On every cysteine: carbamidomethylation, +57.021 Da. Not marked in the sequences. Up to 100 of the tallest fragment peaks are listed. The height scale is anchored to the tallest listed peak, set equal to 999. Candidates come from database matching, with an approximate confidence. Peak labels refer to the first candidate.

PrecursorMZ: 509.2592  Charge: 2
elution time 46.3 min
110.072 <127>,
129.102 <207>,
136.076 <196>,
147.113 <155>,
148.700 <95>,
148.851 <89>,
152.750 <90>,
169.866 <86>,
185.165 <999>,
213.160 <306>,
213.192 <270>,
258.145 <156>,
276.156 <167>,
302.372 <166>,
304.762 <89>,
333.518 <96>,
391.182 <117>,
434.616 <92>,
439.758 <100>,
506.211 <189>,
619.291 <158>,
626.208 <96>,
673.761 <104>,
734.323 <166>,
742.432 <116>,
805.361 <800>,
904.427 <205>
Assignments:
mz,ion
147.113,y1
276.156,y2
391.182,y3
506.211,y4
619.291,y5
734.323,y6
805.361,y7
904.427,y8
213.160,b2
129.102,y1-H2O
258.145,y2-H2O
185.165,a2
First choice: LVADIDDEK (99%)
Mods: none
Elemental formula: C43H72N10O18
Share of listed intensity explained: 67%
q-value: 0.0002
Protein match: Large ribosomal subunit protein uL24m (MRPL40, P36534)
Protein's organism: Saccharomyces cerevisiae
Neutral mass: 1016.504 Da

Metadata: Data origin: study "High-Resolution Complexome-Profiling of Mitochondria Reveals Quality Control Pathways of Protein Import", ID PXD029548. The sample originates from Saccharomyces cerevisiae. Complexome profiling of yeast mitochondria: digitonin-solubilised mitochondrial protein assemblies were separated by blue native gel electrophoresis, the gel lane was cryo-sliced into 0.3 mm slices and each slice was analysed by quantitative LC-MS to build abundance-mass profiles for the mitochondrial proteome. The profiles were used to find assemblies and quality-control factors at the protein import gate. Recorded for this sample: material: isolated mitochondria; extract: digitonin-solubilised protein complexes, blue native gel slice; fraction: gel slice 113. The proteins were cleaved with trypsin. The peptides were measured on Orbitrap Exploris 480.